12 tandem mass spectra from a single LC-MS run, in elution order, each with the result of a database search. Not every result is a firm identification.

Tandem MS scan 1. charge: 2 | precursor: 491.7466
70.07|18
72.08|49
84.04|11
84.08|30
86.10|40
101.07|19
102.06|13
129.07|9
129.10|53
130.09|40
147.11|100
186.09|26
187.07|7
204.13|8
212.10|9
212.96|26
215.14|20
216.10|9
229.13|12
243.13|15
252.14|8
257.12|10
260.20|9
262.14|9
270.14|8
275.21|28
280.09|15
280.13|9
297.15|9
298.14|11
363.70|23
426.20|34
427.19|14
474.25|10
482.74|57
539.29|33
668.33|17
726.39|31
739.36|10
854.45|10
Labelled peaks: y1 147.11, precursor-H2O++ 482.74, y1-H2O 129.10, immonium V 72.08, immonium L/I 86.10, y1-NH3 130.09, y3 426.20, y4 539.29, immonium K-NH3 84.08, y2 275.21, int(EL-CO) 215.14, a1 101.07, y5 668.33, int(EL) 243.13, int(C[+47.9847]K) 280.09, b4-NH3 427.19, immonium E 102.06, immonium E-H2O 84.04, b3-NH3 298.14, b2 216.10, b3-H2O 297.15, y4++ 270.14
Match: QSVELC[+47.9847]KK 90%
Theoretical neutral mass: 981.4801 Da; Bond coverage: 6 of 7; Taxon: Bos taurus

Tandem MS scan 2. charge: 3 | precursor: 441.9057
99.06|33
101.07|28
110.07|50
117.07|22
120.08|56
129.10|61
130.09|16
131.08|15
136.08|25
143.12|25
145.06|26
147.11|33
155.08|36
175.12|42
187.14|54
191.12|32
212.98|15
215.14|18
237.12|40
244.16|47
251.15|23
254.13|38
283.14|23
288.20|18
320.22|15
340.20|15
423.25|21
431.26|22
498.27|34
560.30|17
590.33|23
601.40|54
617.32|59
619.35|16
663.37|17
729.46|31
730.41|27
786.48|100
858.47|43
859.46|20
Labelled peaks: y5 617.32, immonium H 110.07, y7 858.47, y1 175.12, y8++ 498.27, immonium Q 101.07, y6 730.41, b2 145.06, y10++ 590.33, a2 117.07, y3 431.26, y2 288.20, y4 560.30
Match: GSALHQLGEE[+14.0157]LR 85%
Theoretical neutral mass: 1322.6943 Da; Bond coverage: 9 of 11; Taxon: Bos taurus

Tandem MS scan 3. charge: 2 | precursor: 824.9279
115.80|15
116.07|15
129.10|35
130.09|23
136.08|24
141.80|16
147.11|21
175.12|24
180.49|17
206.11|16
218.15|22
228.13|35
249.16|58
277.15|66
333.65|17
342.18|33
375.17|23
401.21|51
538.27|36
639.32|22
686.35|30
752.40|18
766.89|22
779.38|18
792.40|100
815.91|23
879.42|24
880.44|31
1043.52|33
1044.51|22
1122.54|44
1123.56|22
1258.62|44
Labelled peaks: b2 277.15, a2 249.16, y3 401.21, y10 1258.62, y4 538.27, y8 1043.52, y11++ 686.35, y1 175.12, b7-NH3 879.42, immonium Y 136.08, precursor-NH3++ 815.91, y5 639.32, y6 752.40
Match: LYLSQYQLTHPER picked at isotope +1 99%
Theoretical neutral mass: 1646.8417 Da; Bond coverage: 8 of 12; Taxon: Bos taurus

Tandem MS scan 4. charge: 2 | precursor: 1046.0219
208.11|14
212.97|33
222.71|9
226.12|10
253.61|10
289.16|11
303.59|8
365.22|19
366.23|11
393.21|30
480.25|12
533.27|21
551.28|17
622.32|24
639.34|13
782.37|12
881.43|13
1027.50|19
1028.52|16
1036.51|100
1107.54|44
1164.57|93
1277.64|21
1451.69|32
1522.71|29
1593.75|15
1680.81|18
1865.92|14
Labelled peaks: precursor-H2O++ 1036.51, y11 1164.57, y10 1107.54, y13 1451.69, b4-NH3 393.21, y14 1522.71, b7-NH3 622.32, y12 1277.64, y16 1680.81, b6-NH3 551.28, y15 1593.75, b2-H2O 208.11, y8 881.43, b7 639.34, y7 782.37, b5-NH3 480.25, y3 289.16, b2 226.12
Match: QPALSAAC[+71.0371]LGPEVTTQYGGR picked at isotope +1 99%
Theoretical neutral mass: 2089.0262 Da; Bond coverage: 11 of 19; Taxon: Bos taurus

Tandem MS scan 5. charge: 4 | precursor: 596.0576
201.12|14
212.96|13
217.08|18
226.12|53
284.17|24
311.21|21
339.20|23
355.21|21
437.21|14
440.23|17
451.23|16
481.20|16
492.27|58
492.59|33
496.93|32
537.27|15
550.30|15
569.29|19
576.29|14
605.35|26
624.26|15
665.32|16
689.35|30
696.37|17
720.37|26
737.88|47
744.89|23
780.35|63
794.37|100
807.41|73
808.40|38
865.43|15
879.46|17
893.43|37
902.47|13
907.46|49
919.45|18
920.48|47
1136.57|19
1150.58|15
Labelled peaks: -
Match: unidentified

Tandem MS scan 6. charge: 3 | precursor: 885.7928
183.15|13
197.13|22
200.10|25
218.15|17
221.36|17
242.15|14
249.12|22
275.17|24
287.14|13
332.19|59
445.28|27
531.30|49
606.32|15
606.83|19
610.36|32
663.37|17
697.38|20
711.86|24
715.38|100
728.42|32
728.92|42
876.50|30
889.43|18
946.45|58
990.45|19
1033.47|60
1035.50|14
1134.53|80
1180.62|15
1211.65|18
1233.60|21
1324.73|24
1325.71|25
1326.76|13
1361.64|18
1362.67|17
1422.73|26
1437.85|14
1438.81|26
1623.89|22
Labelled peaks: y6 715.38, y10 1134.53, y9 1033.47, y8 946.45, y4 531.30, b6 610.36, b2 200.10, y11 1233.60, b7 697.38, y7 889.43, b12 1180.62, int(IGA) 242.15, b3 287.14
Match: AQSPILSPEGTVIGAVTSGC[+71.0371]PSPC[+71.0371]LK picked at isotope +1 99%
Theoretical neutral mass: 2653.3455 Da; Bond coverage: 12 of 25; Taxon: Bos taurus

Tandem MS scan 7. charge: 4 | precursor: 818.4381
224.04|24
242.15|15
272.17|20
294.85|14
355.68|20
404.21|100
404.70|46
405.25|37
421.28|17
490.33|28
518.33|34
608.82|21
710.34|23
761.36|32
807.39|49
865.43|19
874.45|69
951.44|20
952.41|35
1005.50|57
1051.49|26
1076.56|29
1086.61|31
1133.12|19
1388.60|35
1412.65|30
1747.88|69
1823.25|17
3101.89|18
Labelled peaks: y7++ 404.21, b17 1747.88, b17++ 874.45, y9 1005.50, y7 807.39, int(LPPP) 405.25, int(PPPLI) 518.33, b15++ 761.36, b21++ 1076.56, y6 710.34, y6++ 355.68, y2 272.17, b22++ 1133.12
Match: GGEVTRPSEVSGDLHILPPPLIPTPPPDEPR picked at isotope +1 60%

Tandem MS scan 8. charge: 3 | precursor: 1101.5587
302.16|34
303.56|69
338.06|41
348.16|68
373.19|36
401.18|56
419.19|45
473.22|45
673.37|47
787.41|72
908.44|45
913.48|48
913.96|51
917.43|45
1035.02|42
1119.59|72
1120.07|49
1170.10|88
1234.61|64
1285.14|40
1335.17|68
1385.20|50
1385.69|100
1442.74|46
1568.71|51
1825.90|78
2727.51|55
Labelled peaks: y22++ 1170.10, y17 1825.90, y7 787.41, y21++ 1119.59, b3 348.16, y23++ 1234.61, b4-H2O 401.18, y26++ 1385.20, y17++ 913.48, y6 673.37, b4 419.19
Match: EAFALTTVETGIQNPGLELTEEGINPEGSKR picked at isotope +2 85%
Theoretical neutral mass: 3299.6521 Da; Bond coverage: 9 of 30; Taxon: Bos taurus

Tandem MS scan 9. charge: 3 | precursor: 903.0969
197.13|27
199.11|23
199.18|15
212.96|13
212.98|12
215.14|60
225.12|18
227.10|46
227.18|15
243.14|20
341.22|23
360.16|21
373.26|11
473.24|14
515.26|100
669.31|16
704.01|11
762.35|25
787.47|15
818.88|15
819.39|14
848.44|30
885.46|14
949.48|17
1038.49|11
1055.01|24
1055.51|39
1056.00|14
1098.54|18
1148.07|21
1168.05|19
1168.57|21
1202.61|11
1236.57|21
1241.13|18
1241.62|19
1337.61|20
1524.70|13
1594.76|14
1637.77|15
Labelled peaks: y4 515.26, a2 215.14, int(EP) 227.10, y18++ 13C 1055.51, y7 848.44, int(VP) 197.13, y13++ 762.35, y18++ 1055.01, int(TP) 199.11, y11 1236.57, int(PDF) 360.16, b2 243.14, y12 1337.61, y20++ 1168.05, b2-H2O 225.12, y8 949.48, y12++ 669.31, int(IL-CO) 199.18, y14++ 818.88, int(IL) 227.18, int(PDFI) 473.24
Match: EIEPEPDFILWTGDDTPHVPNER picked at isotope +1 90%
Theoretical neutral mass: 2705.2609 Da; Bond coverage: 10 of 22; Taxon: Bos taurus

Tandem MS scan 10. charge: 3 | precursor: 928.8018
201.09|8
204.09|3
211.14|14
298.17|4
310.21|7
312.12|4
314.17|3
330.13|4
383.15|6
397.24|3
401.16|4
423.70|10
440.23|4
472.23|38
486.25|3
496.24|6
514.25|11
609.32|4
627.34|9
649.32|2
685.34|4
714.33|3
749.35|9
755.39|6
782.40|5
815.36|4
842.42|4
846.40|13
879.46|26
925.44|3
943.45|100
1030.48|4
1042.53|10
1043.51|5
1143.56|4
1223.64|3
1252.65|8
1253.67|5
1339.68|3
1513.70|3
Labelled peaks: y9 943.45, y9++ 472.23, y9-CH4SO 879.46, int(PI) 211.14, y8 846.40, b5 514.25, y8++ 423.70, y10 1042.53, b6 627.34, y7 749.35, y12 1252.65, b2 201.09, int(PIV) 310.21, b4-H2O 383.15, b7 755.39, b5-H2O 496.24, y8-CH4SO 782.40, b10 1030.48, b3-H2O 312.12, b4 401.16, b11 1143.56, b6-H2O 609.32, int(SPI) 298.17, b3 330.13, y9-CH4SO++ 440.23, b8 842.42, b15-H2O 1513.70, y9-H2O 925.44, a5 486.25, y13 1339.68, int(EAL) 314.17, int(SPIV) 397.24
Match: EAEALLQSMGLTAESPIVPPPM[+15.9949]SPSSK picked at isotope +1 95%
Theoretical neutral mass: 2782.3769 Da; Bond coverage: 15 of 26; Taxon: Bos taurus

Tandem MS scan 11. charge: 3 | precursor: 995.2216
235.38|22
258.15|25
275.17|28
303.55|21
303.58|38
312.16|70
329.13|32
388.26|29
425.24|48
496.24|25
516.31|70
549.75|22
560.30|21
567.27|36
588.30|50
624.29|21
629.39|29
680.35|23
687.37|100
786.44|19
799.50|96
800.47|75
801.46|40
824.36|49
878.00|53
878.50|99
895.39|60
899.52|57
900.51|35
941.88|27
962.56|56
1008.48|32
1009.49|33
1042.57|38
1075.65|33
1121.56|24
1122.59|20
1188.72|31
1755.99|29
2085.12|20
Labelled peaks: int(PVDIYV) 687.37, y16++ 13C 878.50, y7 799.50, b7 800.47, y4 516.31, int(PVD) 312.16, b8 899.52, y8 962.56, y16++ 878.00, int(PVDIY) 588.30, int(PVDI) 425.24, int(PPTAEA) 567.27, y9 1075.65, int(PGC[+71.0371]) 329.13, y10 1188.72, y3 388.26, y5 629.39, y2 275.17, int(PPTAE) 496.24, y2-NH3 258.15
Match: IVPVDIYVPGC[+71.0371]PPTAEALLYGILQLQK picked at isotope +2 85%
Theoretical neutral mass: 2980.6348 Da; Bond coverage: 11 of 26; Taxon: Bos taurus

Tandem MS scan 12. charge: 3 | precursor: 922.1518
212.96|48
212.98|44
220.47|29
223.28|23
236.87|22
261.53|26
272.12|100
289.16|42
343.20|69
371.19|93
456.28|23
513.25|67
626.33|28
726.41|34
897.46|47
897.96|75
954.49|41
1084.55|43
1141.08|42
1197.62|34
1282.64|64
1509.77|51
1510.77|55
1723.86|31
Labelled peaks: b3 272.12, b4 371.19, y17++ 897.96, a4 343.20, y5 513.25, y12 1282.64, y14 13C 1510.77, y14 1509.77, y20++ 1084.55, y21++ 1141.08, y3 289.16, y18++ 954.49, b7 726.41, y22++ 1197.62, y16 1723.86, y6 626.33
Match: GVDVIIEMLAN[+0.9840]VNLSNDLNLLSHGGR 55%; else GVDVIIEMLANVN[+0.9840]LSNDLNLLSHGGR 35%
Positional isomers that this scan does not fully resolve.
Taxon: Bos taurus

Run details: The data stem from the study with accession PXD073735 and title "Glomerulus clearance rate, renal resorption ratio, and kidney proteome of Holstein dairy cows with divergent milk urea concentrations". Derived from Bos taurus. The study asks why Holstein dairy cows with high milk urea concentrations have lower renal clearance of urea, uric acid and creatinine. It compares renal clearance and the kidney cortex and medulla proteome of 9 high-milk-urea cows with 9 low-milk-urea cows kept on the same diet. Conditions of this sample: strain: German Holstein; material: kidney cortex and medulla; medium: total mixed ration, 15% crude protein. Proteolytic enzyme: trypsin. Instrument | Q Exactive HF.